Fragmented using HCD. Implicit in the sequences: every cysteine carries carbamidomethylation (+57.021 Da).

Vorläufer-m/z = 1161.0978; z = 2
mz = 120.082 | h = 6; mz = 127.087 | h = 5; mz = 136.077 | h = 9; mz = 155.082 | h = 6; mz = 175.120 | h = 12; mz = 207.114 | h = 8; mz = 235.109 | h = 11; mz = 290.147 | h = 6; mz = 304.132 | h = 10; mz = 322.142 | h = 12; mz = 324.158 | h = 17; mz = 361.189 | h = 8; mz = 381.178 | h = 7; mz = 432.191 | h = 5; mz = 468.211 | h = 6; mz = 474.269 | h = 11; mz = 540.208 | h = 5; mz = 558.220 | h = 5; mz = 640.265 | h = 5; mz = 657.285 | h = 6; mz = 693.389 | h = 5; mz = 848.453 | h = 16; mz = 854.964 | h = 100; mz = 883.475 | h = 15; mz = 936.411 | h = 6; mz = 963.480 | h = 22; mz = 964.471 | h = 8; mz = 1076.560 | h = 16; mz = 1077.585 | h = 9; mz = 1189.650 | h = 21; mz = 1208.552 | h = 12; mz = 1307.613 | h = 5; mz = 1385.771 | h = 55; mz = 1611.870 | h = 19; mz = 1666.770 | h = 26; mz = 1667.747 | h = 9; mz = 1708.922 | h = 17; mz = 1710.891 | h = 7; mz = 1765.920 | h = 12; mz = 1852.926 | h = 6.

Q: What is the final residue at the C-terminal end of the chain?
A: R, arginine.

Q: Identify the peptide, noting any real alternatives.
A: AYSFSGPPEPVLLDSSSILADR (99%)

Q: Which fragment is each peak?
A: 120.082 is immonium F, 127.087 is internal GP-CO, 136.077 is immonium Y, 155.082 is internal GP, 175.120 is y(1), 207.114 is a(2), 235.109 is b(2), 290.147 is y(2), 304.132 is b(3)-H2O, 322.142 is b(3), 324.158 is internal PPE, 361.189 is y(3), 381.178 is internal GPPE, 474.269 is y(4), 693.389 is y(13) 2+, 848.453 is y(8), 854.964 is y(16) 2+, 883.475 is y(17) 2+, 936.411 is b(9), 963.480 is y(9), 1076.560 is y(10), 1189.650 is y(11), 1385.771 is y(13), 1611.870 is y(15), 1708.922 is y(16)

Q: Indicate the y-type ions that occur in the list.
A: y1, y2, y3, y4, y8, y9, y10, y11, y13, y15, y16 and y17.

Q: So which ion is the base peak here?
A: The ion y(16) 2+ accounts for m/z 854.964: the last 16 residues (PPEPVLLDSSSILADR), charge 2+.